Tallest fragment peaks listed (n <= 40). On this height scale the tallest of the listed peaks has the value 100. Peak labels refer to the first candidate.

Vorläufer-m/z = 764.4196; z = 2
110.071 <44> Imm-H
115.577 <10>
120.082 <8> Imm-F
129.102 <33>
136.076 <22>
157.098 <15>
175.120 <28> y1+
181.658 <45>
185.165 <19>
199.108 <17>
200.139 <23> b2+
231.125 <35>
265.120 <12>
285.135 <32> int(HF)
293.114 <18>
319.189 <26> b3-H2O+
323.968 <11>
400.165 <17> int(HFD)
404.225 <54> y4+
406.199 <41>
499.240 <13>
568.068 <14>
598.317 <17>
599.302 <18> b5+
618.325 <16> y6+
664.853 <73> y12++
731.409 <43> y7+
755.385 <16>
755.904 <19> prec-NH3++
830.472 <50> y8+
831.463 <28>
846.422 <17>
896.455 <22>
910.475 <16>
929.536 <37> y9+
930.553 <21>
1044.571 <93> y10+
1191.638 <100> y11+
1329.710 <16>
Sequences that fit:
1. AKHFDVVIVDTAGR (almost certain)
Mods: none | Molecular formula: C68H110N20O20 | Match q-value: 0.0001 | Protein: Signal recognition particle protein (ffh, P9WGD7) | Position in protein: 187-200 | Protein's organism: Mycobacterium tuberculosis | Measured neutral mass: 1526.825 Da

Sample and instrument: Organism of origin: Mycobacterium tuberculosis H37Rv. Protease used: trypsin. Instrument of acquisition: Orbitrap Eclipse.